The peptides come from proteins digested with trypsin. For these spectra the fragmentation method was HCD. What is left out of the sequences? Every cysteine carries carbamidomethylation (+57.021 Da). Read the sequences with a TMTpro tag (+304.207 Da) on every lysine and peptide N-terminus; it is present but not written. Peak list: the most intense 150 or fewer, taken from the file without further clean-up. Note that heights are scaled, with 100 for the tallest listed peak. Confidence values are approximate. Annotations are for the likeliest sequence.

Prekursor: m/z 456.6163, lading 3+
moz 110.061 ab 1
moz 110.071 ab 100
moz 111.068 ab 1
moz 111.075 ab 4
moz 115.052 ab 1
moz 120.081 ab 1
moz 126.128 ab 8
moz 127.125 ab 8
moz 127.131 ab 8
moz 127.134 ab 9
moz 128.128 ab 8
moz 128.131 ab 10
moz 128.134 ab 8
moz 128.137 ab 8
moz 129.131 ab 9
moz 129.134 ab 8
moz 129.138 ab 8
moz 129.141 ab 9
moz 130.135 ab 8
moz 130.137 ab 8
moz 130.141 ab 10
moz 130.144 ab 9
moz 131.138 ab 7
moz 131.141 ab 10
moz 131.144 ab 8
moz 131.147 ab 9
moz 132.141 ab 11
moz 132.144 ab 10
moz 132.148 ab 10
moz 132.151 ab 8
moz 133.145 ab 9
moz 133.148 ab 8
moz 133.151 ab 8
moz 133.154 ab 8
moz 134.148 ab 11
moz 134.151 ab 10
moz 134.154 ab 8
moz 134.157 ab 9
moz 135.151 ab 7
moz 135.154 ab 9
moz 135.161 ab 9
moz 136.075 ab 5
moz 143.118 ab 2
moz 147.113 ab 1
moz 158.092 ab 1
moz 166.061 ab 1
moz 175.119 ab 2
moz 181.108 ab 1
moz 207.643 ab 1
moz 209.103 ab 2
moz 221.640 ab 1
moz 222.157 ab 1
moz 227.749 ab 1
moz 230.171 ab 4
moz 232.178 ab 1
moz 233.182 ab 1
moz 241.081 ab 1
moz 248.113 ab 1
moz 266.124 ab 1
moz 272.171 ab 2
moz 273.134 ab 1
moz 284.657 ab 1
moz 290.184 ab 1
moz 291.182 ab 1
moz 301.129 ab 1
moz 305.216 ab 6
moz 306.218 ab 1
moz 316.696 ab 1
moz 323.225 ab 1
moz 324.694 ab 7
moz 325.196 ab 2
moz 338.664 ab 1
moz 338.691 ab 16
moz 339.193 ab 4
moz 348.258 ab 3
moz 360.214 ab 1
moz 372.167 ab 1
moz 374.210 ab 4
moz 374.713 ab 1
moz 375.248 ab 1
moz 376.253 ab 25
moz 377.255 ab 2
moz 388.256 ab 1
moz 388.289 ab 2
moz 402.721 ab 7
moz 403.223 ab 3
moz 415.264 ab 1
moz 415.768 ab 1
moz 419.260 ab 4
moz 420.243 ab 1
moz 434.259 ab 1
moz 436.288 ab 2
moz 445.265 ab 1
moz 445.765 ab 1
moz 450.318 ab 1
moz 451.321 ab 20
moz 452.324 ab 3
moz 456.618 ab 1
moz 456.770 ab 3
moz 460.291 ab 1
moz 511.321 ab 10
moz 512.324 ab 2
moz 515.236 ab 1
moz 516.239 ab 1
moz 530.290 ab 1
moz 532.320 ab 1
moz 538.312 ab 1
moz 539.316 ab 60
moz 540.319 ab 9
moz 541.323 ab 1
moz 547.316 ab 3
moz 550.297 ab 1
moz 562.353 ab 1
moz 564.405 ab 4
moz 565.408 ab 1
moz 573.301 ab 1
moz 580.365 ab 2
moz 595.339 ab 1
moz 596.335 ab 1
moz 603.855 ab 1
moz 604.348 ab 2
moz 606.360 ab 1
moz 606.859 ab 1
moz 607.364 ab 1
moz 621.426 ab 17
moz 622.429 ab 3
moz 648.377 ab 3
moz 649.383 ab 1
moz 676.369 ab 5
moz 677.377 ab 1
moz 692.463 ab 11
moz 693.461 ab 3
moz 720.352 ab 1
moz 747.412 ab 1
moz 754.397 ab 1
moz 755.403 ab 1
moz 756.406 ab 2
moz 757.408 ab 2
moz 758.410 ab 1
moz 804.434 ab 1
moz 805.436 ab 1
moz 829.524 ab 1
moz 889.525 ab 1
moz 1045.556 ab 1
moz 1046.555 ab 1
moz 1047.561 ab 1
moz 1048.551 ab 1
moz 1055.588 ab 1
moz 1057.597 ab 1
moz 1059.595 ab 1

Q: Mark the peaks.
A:
  451.321 y1 +K
  564.405 y2 +L
  621.426 y3 +G
  692.463 y4 +A
  829.524 y5 +H
  415.264 y5^2
  376.253 b1 +A
  539.316 b2 +Y
  676.369 b3 +H
  338.691 b3^2
  747.412 b4 +A
  374.210 b4^2
  804.434 b5 +G
  402.721 b5^2
  348.258 a1
  511.321 a2
  648.377 a3
  456.618 precursor^3
  181.108 HA-CO internal
  209.103 HA internal
  266.124 HAG internal
  273.134 YH-CO internal
  301.129 YH internal
  372.167 YHA internal
  110.071 immonium H
  136.075 immonium Y
  305.216 intact tag
  126.128 reporter
  127.125 reporter
  127.131 reporter
  127.134 reporter
  128.128 reporter
  128.131 reporter
  128.134 reporter
  128.137 reporter
  129.131 reporter
  129.134 reporter
  129.138 reporter
  129.141 reporter
  130.135 reporter
  130.137 reporter
  130.141 reporter
  130.144 reporter
  131.138 reporter
  131.141 reporter
  131.144 reporter
  131.147 reporter
  132.141 reporter
  132.144 reporter
  132.148 reporter
  132.151 reporter
  133.145 reporter
  133.148 reporter
  133.151 reporter
  133.154 reporter
  134.148 reporter
  134.151 reporter
  134.154 reporter
  134.157 reporter
  135.151 reporter
  135.154 reporter
  135.161 reporter
  111.075 immonium H+i
  306.218 intact tag+i
  339.193 b3^2+i
  374.713 b4^2+i
  377.255 b1+i
  403.223 b5^2+i
  415.768 y5^2+i
  452.324 y1+i
  512.324 a2+i
  540.319 b2+i
  541.323 b2+2i
  565.408 y2+i
  622.429 y3+i
  649.383 a3+i
  677.377 b3+i
  693.461 y4+i
  805.436 b5+i

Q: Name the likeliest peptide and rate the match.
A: AYHAGLK
Conf.: near certain, 99%
Other contenders: none close